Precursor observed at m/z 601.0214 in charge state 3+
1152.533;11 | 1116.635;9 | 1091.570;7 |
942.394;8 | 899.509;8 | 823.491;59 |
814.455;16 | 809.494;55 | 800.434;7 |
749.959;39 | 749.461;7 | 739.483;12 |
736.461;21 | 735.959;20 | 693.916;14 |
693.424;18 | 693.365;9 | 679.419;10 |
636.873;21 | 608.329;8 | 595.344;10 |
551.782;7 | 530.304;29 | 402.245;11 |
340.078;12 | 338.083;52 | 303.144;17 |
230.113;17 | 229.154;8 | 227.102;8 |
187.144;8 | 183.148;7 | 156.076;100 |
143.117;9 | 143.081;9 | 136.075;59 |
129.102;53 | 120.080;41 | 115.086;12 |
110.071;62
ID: KRIVIEYVDRIIFH (almost certain, 99%)
Mods: none; Formula: C85H137N23O20; Calculated monoisotopic mass: 1800.0410 Da; Precursor mass error: +0.7 ppm; Explained intensity: 52%; Bond coverage: 8 of 13; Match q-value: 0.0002; Order not fixed by the main ion series: K1-E6
Marked peaks:
Imm-H: 110.071
Imm-F: 120.080
Imm-Y: 136.075
y_1: 156.076
y_2: 303.144
p-NH3 3+: 595.344
b_10 2+: 636.873
b_11 2+: 693.424
b_6: 739.483
b_12 2+: 749.959
y_6: 800.434
b_13 2+: 823.491
y_7: 899.509
b_9: 1116.635

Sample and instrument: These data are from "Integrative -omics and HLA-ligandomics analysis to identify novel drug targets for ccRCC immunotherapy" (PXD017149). Biological source: Homo sapiens. No protease was added before measurement. Setup: LTQ Orbitrap, HCD.